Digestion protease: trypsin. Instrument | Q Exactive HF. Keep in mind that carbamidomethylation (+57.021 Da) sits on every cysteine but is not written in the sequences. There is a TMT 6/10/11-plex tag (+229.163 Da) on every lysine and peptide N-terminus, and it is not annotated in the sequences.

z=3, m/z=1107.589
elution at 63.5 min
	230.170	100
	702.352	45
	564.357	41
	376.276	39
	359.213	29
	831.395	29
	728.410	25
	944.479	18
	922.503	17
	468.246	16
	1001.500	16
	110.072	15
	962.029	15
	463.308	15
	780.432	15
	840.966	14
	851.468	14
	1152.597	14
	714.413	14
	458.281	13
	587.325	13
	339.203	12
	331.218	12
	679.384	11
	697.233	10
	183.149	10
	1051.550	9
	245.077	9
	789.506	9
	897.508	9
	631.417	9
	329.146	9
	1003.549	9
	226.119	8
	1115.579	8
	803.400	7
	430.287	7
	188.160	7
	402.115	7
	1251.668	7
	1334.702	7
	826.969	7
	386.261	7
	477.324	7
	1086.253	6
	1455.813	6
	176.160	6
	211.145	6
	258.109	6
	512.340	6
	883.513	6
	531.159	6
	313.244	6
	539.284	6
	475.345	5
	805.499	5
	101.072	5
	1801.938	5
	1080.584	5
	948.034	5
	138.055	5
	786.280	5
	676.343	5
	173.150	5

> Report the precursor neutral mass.
Neutral mass: 3319.745 Da; formula: (m/z − 1.00728) × 3.

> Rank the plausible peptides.
1. EVEDELGPKPQLEM[+15.9949]VTEAATDTSK (prob. 99%)

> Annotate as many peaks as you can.
376.276	y1 +K
463.308	y2 +S
564.357	y3 +T
679.384	y4 +D
780.432	y5 +T
851.468	y6 +A
922.503	y7 +A
1051.550	y8 +E
1152.597	y9 +T
1251.668	y10 +V
359.213	b1 +E
458.281	b2 +V
587.325	b3 +E
702.352	b4 +D
831.395	b5 +E
944.479	b6 +L
1001.500	b7 +G
1455.813	b9 +PK
728.410	b9++
840.966	b11++ +PQ
897.508	b12++ +L
962.029	b13++ +E
1334.702	y11-CH4SO
1801.938	y15-CH4SO
331.218	a1
430.287	a2
803.400	a5
1086.253	parent-CH4SO+++
226.119	int. PQ
245.077	int. ED
339.203	int. PQL
468.246	int. PQLE
512.340	int. GPK
101.072	immonium Q
230.170	whole tag